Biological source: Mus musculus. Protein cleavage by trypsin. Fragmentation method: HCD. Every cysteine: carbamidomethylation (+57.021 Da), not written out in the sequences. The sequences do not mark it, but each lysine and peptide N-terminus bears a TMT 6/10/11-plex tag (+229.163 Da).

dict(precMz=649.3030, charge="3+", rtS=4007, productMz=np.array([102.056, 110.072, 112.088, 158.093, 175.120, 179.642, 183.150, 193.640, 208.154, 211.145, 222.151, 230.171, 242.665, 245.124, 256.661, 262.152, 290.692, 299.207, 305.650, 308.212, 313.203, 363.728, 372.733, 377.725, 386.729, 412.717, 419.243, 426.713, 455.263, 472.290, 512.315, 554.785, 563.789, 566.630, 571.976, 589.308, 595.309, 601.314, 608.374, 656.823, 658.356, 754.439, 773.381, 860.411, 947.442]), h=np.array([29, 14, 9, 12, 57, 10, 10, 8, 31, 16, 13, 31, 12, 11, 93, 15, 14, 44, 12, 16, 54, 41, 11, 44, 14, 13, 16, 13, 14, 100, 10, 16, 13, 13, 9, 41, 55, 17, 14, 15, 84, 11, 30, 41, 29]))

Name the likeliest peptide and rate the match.
RGS(+79.97)LEM(+15.99)SSDGEPLSR
P(correct): 99%

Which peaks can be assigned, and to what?
472.290 y4; 256.661 b3-H3PO4 2+; 658.356 y6; 175.120 y1; 313.203 b4-H3PO4 2+; 377.725 b5-H3PO4 2+; 860.411 y8; 230.171 intact tag; 773.381 y7; 947.442 y9; 102.056 imm E; 211.145 int PL; 262.152 y2; 455.263 y4-NH3; 222.151 b2 2+; 426.713 b5 2+; 158.093 y1-NH3; 305.650 b3 2+; 754.439 b5-H3PO4; 245.124 y2-NH3; 183.150 int PL-CO; 512.315 b3-H3PO4; 112.088 imm R-NH3; 193.640 b1 2+